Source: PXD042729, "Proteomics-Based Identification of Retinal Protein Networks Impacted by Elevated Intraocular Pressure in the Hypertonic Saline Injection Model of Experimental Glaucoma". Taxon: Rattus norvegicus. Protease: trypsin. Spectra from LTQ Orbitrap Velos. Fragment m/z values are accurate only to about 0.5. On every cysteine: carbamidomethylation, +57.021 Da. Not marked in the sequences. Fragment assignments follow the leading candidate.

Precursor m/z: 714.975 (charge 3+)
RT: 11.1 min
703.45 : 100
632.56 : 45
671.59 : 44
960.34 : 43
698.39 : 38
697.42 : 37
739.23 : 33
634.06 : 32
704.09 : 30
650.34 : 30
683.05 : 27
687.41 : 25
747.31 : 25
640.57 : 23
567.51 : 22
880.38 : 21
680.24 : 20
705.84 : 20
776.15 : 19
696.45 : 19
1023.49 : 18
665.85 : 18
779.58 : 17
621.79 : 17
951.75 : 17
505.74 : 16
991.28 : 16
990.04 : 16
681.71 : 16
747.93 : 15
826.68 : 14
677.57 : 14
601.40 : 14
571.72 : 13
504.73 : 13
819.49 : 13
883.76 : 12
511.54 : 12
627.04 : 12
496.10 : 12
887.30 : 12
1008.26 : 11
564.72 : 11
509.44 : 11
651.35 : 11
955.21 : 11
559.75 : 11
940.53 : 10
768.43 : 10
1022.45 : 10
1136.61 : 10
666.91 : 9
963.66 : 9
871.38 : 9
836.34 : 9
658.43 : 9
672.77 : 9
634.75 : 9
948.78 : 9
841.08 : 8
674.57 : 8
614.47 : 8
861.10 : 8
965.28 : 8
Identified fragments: 504.73 y9++, 627.04 y11++, 632.56 b10++, 634.06 b5, 650.34 y6, 651.35 y6 M+1, 747.31 b12++, 776.15 b13++, 819.49 b14++ or y14++, 880.38 y8, 948.78 y16++, 963.66 b16++, 1022.45 b8
Assignment: CSEEKQEMLQTEGSQCAK
Conf.: confident
Calculated mass: 2141.9028 Da | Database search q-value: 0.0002 | From protein: V-type proton ATPase subunit H (Atp6v1h, A0A8I5ZWI2) | Residues: 58-75 | Measured neutral mass: 2141.903 Da | Order not shown by the fragments: C1-S2, E3-K5, Q6-E7, T11-E12, S14-C16, A17-K18